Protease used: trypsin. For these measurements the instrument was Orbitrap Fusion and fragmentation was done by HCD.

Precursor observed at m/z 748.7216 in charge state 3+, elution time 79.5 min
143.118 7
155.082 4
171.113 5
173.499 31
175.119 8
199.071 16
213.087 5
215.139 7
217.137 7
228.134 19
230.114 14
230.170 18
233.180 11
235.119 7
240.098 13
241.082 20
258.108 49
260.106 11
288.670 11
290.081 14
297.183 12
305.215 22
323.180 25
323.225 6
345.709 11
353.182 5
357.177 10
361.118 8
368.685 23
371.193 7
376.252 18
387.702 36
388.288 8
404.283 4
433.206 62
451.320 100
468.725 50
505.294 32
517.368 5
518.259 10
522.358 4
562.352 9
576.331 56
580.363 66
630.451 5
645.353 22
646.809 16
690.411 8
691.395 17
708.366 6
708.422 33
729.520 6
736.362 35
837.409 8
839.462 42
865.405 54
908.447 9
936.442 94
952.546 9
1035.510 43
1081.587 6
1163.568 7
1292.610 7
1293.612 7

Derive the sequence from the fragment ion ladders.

Precursor: m/z 748.7216; charge: 3+; neutral mass: 2243.143 Da.

y-ion ladder, read starting at the C-terminus, from H2O plus a proton (19.018):
y1 451.320: +432.302 = K(+304.21)
y2 580.363: +129.043 = E
y3 708.422: +128.059 = Q
y4 839.462: +131.040 = M
y5 952.546: +113.084 = L/I
y6 1081.587: +129.041 = E
Remaining mass between the last y ion and MH+: 1162.56 = a gap of unknown composition

Take a proton (1.007) as the start and read the b series from the N-terminus:
b1 376.252: +375.245 = A with the terminal +304.21
b2 505.294: +129.042 = E
b3 576.331: +71.037 = A
b4 736.362: +160.031 = C(+57.02)
b5 865.405: +129.043 = E
b6 936.442: +71.037 = A
b7 1035.510: +99.068 = V
b8 1163.568: +128.058 = Q
b9 1292.610: +129.042 = E

The matched peptide is (tmtpro)-AEAC(cam)EAVQEIMQEK(tmtpro), calculated mass 2243.142 Da. Telling L from I takes more than these masses.

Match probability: 99%
Labelled peaks: 143.118 -> internal AV-CO; 171.113 -> internal AV; 228.134 -> internal VQ; 230.114 -> internal QE-CO; 240.098 -> internal QE-H2O; 258.108 -> internal QE; 260.106 -> internal MQ; 290.081 -> internal C(cam)E; 305.215 -> tag ion; 345.709 -> y3-H2O(2+); 353.182 -> internal QEI-H2O; 357.177 -> internal VQE; 361.118 -> internal EAC(cam); 371.193 -> internal QEI; 376.252 -> b1; 451.320 -> y1; 505.294 -> b2; 562.352 -> y2-H2O; 576.331 -> b3; 580.363 -> y2; 690.411 -> y3-H2O; 691.395 -> y3-NH3; 708.366 -> a4; 708.422 -> y3; 736.362 -> b4; 837.409 -> a5; 839.462 -> y4; 865.405 -> b5; 908.447 -> a6; 936.442 -> b6; 952.546 -> y5; 1035.510 -> b7; 1081.587 -> y6; 1163.568 -> b8; 1292.610 -> b9; 1293.612 -> b9 13C